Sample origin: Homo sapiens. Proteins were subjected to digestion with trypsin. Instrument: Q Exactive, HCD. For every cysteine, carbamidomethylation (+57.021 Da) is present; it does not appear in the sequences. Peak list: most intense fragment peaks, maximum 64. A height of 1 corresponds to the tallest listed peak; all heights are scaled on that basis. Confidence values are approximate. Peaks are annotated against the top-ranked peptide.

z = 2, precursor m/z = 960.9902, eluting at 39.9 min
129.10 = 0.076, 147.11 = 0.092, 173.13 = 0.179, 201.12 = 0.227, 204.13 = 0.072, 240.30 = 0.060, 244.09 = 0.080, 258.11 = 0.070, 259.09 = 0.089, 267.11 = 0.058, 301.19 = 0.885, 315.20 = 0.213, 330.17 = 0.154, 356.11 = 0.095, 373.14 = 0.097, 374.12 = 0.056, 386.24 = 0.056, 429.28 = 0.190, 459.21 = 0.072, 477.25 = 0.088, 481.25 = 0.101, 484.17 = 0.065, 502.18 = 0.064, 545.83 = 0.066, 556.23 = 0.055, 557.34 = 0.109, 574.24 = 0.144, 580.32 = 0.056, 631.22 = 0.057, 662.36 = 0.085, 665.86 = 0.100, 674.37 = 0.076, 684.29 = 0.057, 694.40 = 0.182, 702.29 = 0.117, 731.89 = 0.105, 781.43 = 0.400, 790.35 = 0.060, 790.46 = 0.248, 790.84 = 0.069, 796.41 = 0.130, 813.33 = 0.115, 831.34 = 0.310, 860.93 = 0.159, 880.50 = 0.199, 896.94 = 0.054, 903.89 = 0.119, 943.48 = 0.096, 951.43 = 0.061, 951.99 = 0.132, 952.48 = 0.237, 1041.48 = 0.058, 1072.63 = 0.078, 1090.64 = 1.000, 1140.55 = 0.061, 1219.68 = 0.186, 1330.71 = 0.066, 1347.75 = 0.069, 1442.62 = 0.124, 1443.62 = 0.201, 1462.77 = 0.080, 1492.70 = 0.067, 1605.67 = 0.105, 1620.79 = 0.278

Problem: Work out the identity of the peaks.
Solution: 129.10 -> y1-H2O, 147.11 -> y1, 173.13 -> a2, 201.12 -> b2, 204.13 -> y2, 244.09 -> internal DQ, 258.11 -> internal QE, 259.09 -> internal EE, 301.19 -> y3, 330.17 -> b3, 356.11 -> internal EED-H2O, 373.14 -> internal EDQ, 374.12 -> internal EED, 429.28 -> y4, 459.21 -> b4, 481.25 -> internal SHQK, 502.18 -> internal EEDQ, 545.83 -> y10^2, 556.23 -> b5-H2O, 557.34 -> y5, 574.24 -> b5, 662.36 -> internal PIVSHQ, 665.86 -> y12-NH3^2, 674.37 -> y12^2, 684.29 -> b6-H2O, 694.40 -> y6, 702.29 -> b6, 731.89 -> y13^2, 781.43 -> y7, 796.41 -> y14^2, 813.33 -> b7-H2O, 831.34 -> b7, 860.93 -> y15^2, 880.50 -> y8, 951.99 -> p-H2O^2, 952.48 -> p-NH3^2, 1041.48 -> b9, 1072.63 -> y10-H2O, 1090.64 -> y10, 1140.55 -> b10, 1219.68 -> y11, 1330.71 -> y12-NH3, 1347.75 -> y12, 1462.77 -> y13, 1492.70 -> b13, 1620.79 -> b14

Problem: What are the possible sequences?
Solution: SLEEDQEPIVSHQKPGK [0.99]

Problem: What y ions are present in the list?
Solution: y1, y2, y3, y4, y5, y6, y7, y8, y10, y11, y12, y13, y14 and y15.

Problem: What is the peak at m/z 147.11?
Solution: The ion at m/z 147.11 is y1, corresponding to the last residue (K), charge 1+.